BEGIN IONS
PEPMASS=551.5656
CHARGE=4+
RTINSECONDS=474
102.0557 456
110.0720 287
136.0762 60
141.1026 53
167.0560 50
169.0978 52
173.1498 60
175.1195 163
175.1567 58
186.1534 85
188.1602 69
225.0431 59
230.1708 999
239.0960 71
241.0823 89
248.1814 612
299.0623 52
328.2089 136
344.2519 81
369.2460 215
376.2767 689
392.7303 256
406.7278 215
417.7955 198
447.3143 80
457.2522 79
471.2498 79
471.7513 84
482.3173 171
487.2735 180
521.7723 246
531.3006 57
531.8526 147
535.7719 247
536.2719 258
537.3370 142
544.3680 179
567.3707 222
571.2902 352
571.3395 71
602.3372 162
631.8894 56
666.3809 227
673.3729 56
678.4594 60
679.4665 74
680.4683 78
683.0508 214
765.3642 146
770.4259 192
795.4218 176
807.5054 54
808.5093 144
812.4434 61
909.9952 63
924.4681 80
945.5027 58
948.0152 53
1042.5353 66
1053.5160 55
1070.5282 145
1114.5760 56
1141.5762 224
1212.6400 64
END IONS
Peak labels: 376.2767 y1 | 417.7955 y3++ | 482.3173 y4++ | 531.8526 y5++ | 567.3707 y6++ | 631.8894 y7++ | 812.4434 b5 | 406.7278 b5++ | 471.2498 b6++ | 1070.5282 b7 | 535.7719 b7++ | 1141.5762 b8 | 571.2902 b8++ | 537.3370 b3-NH3 | 666.3809 b4-NH3 | 795.4218 b5-NH3 | 924.4681 b6-NH3 | 1053.5160 b7-NH3 | 1042.5353 a7 | 102.0557 immonium E | 230.1708 tag ion | 471.7513 b6++ isotope | 536.2719 b7++ isotope
Candidate peptides:
1) (+229.16)-RPAEEEEAVETK(+229.16)K(+229.16), probability 99%
PTMs: a TMT 6/10/11-plex tag on the N-terminus, a TMT 6/10/11-plex tag on K12 and a TMT 6/10/11-plex tag on K13 | Elemental formula: C87[13C]12H166N21[15N]3O31 | Intensity explained: 52% | Bonds covered: 7 of 12 | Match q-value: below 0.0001 | Source protein: Prothymosin alpha (si:ch211-222l21.1, E7F290) | Taxon: Danio rerio | Order taken from the database: R1-E5, T11-K12

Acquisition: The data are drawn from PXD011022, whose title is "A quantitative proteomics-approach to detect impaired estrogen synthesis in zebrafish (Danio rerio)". The sample comes from Danio rerio. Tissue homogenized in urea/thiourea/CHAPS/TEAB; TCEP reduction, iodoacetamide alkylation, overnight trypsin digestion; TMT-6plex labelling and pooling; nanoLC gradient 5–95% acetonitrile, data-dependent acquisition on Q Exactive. Conditions of this sample: material: testis; time: 21 days exposure. Protease for the digest: trypsin. MS/MS acquired on Q Exactive.